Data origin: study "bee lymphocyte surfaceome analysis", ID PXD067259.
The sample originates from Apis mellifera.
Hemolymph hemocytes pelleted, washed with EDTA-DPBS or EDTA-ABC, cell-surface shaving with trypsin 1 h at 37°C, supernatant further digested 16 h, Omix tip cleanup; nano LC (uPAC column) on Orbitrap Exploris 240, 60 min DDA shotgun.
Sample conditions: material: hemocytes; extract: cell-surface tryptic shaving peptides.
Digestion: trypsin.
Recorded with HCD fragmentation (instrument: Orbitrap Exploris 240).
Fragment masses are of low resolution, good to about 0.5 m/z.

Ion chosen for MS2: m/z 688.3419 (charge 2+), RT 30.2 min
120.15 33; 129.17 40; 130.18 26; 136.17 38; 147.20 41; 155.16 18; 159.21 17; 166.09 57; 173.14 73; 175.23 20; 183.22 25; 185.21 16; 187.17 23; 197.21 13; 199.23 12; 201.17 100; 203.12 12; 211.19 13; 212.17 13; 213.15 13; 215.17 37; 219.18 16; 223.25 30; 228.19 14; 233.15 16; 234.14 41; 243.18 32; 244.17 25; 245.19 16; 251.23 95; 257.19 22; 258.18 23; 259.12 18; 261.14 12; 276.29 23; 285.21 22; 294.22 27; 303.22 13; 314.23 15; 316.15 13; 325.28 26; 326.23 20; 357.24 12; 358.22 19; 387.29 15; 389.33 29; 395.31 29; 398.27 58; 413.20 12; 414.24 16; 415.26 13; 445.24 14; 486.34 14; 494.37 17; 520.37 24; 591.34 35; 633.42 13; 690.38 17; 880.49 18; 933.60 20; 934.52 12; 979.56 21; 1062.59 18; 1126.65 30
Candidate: AELEDQVAMLEK, almost certain
PTMs: none
Elemental formula: C58H98N14O22S
Error: -0.6 ppm
Matched intensity: 31%
Backbone bonds with an ion: 9 of 11
Protein match: Transport and Golgi organization protein 1 isoform X1 (LOC412103, A0A7M7L661)
Species: Apis mellifera
Fragment ions:
147.20: y(1) +K
276.29: y(2) +E
389.33: y(3) +L
520.37: y(4) +M
591.34: y(5) +A
690.38: y(6) +V
933.60: y(8) +DQ
1062.59: y(9) +E
201.17: b(2) +AE
314.23: b(3) +L
129.17: y(1)-H2O
258.18: y(2)-H2O
183.22: b(2)-H2O
173.14: a(2)
934.52: y(8) 13C